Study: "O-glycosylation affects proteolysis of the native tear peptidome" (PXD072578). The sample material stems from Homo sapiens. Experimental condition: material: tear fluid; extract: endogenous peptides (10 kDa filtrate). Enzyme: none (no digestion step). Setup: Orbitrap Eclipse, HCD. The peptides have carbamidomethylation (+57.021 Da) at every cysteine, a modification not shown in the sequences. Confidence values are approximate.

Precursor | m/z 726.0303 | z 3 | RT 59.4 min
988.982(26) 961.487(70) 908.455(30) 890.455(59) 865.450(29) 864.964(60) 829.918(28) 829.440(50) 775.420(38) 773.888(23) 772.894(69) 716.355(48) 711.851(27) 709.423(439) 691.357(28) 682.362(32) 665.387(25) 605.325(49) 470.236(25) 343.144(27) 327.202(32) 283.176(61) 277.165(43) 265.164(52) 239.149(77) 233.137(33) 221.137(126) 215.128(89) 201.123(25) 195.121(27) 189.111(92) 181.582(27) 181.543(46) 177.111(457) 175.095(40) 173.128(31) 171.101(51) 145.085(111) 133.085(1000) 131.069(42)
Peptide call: LSCSALLQDNIADAVACAKR
Confidence: 99%
Close rivals: none
Mods: only the fixed ones
Formula: C89H154N28O31S2
Calculated mass: 2175.0776 Da
Mass error: -3.9 ppm
Bonds covered: 10 of 19
Source protein: Lysozyme C (LYZ, P61626)
Protein's organism: Homo sapiens
Peak annotations:
| m/z | ion |
|---|---|
| 961.49 | y9 |
| 772.89 | y14^2 |
| 864.96 | y16^2 |
| 890.46 | y8 |
| 829.44 | y15^2 |
| 605.33 | y5 |
| 716.36 | y13^2 |
| 775.42 | y7 |
| 173.13 | a2 |
| 908.46 | y17^2 |
| 343.14 | b3-H2O |
| 201.12 | b2 |